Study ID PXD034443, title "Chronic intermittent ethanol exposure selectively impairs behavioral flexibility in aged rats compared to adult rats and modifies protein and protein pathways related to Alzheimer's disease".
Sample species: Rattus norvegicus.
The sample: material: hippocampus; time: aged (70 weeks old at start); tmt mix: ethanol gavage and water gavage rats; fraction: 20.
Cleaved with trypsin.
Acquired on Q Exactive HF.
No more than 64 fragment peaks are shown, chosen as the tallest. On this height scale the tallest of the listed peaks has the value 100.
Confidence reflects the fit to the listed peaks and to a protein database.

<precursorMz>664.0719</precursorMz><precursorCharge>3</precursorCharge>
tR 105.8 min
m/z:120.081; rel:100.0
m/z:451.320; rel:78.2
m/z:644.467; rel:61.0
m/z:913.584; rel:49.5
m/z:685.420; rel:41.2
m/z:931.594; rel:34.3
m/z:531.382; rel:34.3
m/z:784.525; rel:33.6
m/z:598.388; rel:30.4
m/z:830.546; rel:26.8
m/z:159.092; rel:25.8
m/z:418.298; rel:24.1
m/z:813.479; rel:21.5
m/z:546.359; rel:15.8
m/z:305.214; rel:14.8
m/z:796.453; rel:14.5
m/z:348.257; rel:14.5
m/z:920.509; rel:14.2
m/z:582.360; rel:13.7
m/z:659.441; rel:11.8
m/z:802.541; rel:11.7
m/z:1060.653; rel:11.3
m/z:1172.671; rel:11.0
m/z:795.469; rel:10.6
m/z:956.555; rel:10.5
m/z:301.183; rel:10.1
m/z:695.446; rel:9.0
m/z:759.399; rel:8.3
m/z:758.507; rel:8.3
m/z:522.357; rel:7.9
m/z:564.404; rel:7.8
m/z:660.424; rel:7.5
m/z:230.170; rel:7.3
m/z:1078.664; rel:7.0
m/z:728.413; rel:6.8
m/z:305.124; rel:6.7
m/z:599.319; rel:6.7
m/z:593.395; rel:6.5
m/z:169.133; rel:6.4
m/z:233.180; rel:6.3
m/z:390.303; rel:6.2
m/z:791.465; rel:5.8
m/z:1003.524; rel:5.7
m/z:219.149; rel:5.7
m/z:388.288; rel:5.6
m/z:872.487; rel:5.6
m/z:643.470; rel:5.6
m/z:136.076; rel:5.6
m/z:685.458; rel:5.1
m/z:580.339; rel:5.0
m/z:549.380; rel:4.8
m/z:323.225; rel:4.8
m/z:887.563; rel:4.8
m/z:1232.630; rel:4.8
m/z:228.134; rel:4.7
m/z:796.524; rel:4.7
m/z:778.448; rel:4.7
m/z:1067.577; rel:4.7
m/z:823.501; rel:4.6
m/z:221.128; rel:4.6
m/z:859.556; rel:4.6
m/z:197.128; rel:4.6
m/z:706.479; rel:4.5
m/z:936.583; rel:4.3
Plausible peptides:
1. (tmtpro)-ILLWTFVQSFK(tmtpro) (firm, 99%)
PTMs: a TMTpro tag on the N-terminus and a TMTpro tag on K11
Formula: C86[13C]14H154N16[15N]4O21
Theoretical neutral mass: 1989.1949 Da
Precursor mass error: -0.5 ppm
Intensity explained: 63%
Bond coverage: 10 of 10
Interpreted peaks:
| m/z | ion |
|---|---|
| 120.081 | immonium F |
| 159.092 | immonium W |
| 228.134 | int. VQ |
| 305.214 | tag ion |
| 390.303 | a1 |
| 418.298 | b1 |
| 451.320 | y1 |
| 531.382 | b2 |
| 598.388 | y2 |
| 644.467 | b3 |
| 685.420 | y3 |
| 778.448 | y10-17^2 |
| 795.469 | y4-18 |
| 796.453 | y4-17 |
| 813.479 | y4 |
| 830.546 | b4 |
| 913.584 | b5-18 |
| 931.594 | b5 |
| 1060.653 | b6-18 |
| 1078.664 | b6 |